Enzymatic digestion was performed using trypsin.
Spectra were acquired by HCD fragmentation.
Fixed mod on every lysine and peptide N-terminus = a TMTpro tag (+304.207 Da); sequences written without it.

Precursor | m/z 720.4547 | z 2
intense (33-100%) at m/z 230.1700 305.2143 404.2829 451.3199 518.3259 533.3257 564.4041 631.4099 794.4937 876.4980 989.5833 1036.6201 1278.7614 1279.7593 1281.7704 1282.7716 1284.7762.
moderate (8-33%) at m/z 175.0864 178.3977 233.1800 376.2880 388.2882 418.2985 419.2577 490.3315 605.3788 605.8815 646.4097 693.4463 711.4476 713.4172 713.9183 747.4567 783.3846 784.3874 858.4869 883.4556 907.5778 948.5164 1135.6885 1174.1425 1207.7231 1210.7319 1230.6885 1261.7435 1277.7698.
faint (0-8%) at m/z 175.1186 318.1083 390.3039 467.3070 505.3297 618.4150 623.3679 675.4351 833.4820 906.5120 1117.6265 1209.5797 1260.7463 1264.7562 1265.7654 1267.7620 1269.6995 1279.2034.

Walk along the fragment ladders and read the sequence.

Precursor m/z 720.4547, charge 2+, neutral mass 1438.895 Da.

y ions in order from the C-terminus, measured from water plus a proton (19.018):
y1 451.3199: +432.3021 = K(+304.21)
y2 564.4041: +113.0842 = L/I
y3 693.4463: +129.0422 = E
y4 794.4937: +101.0474 = T
y5 907.5778: +113.0841 = L/I
y6 1036.6201: +129.0423 = E
From the end of the y ladder to the whole peptide (MH+): 403.28 = V with the terminal +304.21

b series | from N-terminus | start H+ (1.007):
b1 404.2829: +403.2756 = V with the terminal +304.21
b2 533.3257: +129.0428 = E
b3 646.4097: +113.0840 = L/I
b4 747.4567: +101.0470 = T
b5 876.4980: +129.0413 = E
b6 989.5833: +113.0853 = L/I
End of the b ladder to MH+ - H2O: 432.31 = K(+304.21)

VELTEIK, calculated mass 1438.889 Da, is the peptide that was matched. Telling L from I takes more than these masses.

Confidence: 0.99
Matched peaks: 305.2143 tag ion, 376.2880 a_1+, 404.2829 b_1+, 451.3199 y_1+, 505.3297 a_2+, 533.3257 b_2+, 564.4041 y_2+, 618.4150 a_3+, 646.4097 b_3+, 675.4351 y_3-H2O+, 693.4463 y_3+, 711.4476 parent-H2O++, 747.4567 b_4+, 794.4937 y_4+, 858.4869 b_5-H2O+, 876.4980 b_5+, 907.5778 y_5+, 989.5833 b_6+, 1036.6201 y_6+